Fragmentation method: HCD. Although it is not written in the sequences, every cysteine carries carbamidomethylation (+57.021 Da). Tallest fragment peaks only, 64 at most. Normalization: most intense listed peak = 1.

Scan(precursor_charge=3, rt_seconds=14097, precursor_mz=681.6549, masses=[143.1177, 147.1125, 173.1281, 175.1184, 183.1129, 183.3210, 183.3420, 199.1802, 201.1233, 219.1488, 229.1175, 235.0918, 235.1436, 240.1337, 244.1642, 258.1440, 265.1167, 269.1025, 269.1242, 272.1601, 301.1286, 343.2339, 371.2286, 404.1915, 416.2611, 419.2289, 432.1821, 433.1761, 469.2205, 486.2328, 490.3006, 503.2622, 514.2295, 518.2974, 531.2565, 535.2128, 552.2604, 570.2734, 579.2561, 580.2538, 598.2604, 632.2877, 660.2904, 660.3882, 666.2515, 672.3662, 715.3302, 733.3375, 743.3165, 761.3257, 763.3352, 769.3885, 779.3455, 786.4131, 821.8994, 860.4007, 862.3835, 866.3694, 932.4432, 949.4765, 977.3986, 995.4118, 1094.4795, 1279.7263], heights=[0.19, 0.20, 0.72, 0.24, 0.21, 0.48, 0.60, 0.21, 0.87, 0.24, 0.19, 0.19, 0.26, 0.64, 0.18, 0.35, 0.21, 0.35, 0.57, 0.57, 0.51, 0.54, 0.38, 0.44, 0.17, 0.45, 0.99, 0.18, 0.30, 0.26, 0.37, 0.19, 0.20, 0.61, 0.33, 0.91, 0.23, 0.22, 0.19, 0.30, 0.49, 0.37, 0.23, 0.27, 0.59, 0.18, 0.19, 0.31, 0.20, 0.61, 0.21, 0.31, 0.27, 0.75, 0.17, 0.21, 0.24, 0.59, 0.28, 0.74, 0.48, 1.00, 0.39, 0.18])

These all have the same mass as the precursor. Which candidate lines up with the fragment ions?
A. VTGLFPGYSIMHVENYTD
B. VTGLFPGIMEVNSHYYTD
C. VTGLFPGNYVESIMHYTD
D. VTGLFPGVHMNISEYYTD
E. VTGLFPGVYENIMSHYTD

Best fit: C
Matches (b and y ions) = 7 for A, 7 for B, 15 for C, 7 for D and 9 for E.

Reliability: 99%
What each peak is: {"173.13": "a2", "183.11": "b2-H2O", "201.12": "b2", "229.12": "internal VE", "235.09": "y2", "240.13": "b3-H2O", "258.14": "b3", "265.12": "internal YT", "269.12": "internal PGN", "272.16": "internal TGL", "301.13": "internal HY", "343.23": "a4", "371.23": "b4", "419.23": "internal TGLF", "469.22": "internal SIMH", "490.30": "a5", "518.30": "b5", "531.26": "internal PGNYV", "535.21": "y4", "666.25": "y5", "672.37": "b7", "761.33": "y6-H2O", "763.34": "y13^2+", "769.39": "b8-NH3", "779.35": "y6", "786.41": "b8", "866.37": "y7", "932.44": "b9-NH3", "949.48": "b9", "977.40": "y8-H2O", "995.41": "y8", "1094.48": "y9"}